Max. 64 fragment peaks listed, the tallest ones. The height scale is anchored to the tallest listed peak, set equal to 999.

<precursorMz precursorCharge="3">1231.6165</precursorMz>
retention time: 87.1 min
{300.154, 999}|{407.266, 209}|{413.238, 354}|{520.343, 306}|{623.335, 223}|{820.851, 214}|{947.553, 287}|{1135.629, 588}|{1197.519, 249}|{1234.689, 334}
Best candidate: DAILPTETDVSLDEDLALSTETEVSTAQDILLFK (prob. 60%)
Neutral mass: 3691.828 Da
Identified fragments: y3 at 407.27, y4 at 520.34, y8 at 947.55, y10 at 1135.63, y11 at 1234.69, b3 at 300.15, b4 at 413.24

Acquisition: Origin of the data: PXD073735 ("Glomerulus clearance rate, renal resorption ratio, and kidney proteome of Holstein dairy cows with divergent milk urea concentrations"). The sample is from Bos taurus. Protease used: trypsin. Run on Q Exactive HF.